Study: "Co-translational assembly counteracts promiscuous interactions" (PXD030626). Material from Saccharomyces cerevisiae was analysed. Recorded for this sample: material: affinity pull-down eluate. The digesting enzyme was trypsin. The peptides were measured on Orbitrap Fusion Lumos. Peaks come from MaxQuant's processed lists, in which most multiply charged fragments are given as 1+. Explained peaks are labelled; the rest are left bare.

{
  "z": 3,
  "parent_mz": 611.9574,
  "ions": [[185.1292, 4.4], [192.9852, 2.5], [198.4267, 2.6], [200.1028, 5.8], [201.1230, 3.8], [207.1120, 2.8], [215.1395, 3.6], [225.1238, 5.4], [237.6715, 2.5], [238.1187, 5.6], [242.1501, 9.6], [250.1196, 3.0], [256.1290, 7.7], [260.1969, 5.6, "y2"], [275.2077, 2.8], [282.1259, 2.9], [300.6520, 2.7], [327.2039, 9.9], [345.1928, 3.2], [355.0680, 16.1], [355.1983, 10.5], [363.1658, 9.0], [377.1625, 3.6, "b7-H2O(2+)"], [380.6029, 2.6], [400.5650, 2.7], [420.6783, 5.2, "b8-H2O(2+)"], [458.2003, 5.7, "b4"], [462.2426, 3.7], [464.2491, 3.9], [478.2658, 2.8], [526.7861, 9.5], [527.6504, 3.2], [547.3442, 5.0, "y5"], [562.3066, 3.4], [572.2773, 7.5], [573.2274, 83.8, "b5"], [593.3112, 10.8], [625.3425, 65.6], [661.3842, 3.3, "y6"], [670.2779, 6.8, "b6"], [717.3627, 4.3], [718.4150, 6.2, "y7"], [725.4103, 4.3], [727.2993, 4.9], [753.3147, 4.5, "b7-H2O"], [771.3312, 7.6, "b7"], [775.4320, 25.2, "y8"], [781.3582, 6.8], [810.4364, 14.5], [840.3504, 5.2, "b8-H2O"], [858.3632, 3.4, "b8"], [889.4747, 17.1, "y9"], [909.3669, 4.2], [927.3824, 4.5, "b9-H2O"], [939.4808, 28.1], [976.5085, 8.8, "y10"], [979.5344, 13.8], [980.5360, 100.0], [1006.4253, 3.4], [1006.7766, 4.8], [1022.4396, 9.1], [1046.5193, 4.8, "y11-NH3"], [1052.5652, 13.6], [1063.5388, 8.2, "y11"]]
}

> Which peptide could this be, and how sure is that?
RDDADPTSSNGGNSSIIK
Confidence in the match: 99%

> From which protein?
Autophagy-related protein 18 (ATG18, P43601), residues 206 to 223.

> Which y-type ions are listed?
y2, y5, y6, y7, y8, y9, y10 and y11.